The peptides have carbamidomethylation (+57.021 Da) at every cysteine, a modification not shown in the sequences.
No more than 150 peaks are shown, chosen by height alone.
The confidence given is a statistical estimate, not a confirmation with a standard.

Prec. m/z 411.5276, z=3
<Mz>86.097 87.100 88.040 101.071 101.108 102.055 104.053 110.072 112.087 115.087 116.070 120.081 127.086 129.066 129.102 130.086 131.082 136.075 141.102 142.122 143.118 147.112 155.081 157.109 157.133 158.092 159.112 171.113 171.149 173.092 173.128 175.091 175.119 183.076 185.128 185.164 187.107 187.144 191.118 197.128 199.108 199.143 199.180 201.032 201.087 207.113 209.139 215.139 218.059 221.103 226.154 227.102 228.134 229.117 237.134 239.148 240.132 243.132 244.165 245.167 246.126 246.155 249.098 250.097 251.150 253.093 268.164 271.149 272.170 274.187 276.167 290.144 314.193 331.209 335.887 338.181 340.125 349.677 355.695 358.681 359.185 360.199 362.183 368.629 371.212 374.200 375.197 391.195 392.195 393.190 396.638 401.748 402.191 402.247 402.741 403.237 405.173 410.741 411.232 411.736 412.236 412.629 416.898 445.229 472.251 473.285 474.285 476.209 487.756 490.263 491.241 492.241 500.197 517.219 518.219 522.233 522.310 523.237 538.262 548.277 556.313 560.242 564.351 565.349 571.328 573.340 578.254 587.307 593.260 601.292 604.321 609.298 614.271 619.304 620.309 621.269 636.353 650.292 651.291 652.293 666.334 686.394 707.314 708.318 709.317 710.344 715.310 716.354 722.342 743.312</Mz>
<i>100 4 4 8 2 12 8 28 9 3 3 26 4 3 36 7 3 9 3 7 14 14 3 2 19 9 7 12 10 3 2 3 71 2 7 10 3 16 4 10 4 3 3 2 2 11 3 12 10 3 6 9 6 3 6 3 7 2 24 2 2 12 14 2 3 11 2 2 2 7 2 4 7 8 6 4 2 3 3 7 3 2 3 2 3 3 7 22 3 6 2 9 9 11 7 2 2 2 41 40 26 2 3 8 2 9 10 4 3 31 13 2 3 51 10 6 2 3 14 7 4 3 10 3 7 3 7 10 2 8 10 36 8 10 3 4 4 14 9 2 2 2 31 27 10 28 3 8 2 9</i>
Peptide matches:
- RGGMDPEVTDR (near certain, 99%)
Elemental formula: C48H81N17O19S
Precursor error: -0.5 ppm
Intensity explained: 22%
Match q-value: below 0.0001
From protein: Polysaccharide chain length determinant N-terminal domain-containing protein (FRAAL6249, Q0RCF3)
Position in protein: 507-517
Organism: Frankia alni
Observed mass: 1231.561 Da
Fragment matches: 88.040 (imm. D) | 102.055 (imm. E) | 104.053 (imm. M) | 112.087 (imm. R-NH3) | 157.109 (y1-H2O) | 158.092 (y1-NH3) | 175.119 (y1) | 271.149 (b3) | 290.144 (y2) | 349.677 (y6-H2O++) | 358.681 (y6++) | 359.185 (y6++ isotope) | 391.195 (y3) | 392.195 (y3 isotope) | 402.191 (b4) | 472.251 (y4-H2O) | 490.263 (y4) | 500.197 (b5-NH3) | 517.219 (b5) | 518.219 (b5 isotope) | 601.292 (y5-H2O) | 614.271 (b6) | 619.304 (y5) | 620.309 (y5 isotope) | 716.354 (y6) | 743.312 (b7)
Looks chimeric with: LGGAEMSR [z=2] - 171.113 (b2) | 228.134 (b3) | 393.190 (y3) | 522.233 (y4) | 650.292 (y6) | 707.314 (y7)

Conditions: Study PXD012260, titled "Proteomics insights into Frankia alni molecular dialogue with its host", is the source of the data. The sample was taken from Frankia alni ACN14a. Conditions of this sample: strain: ACN14a. The digest was prepared with trypsin. The instrument was Q Exactive.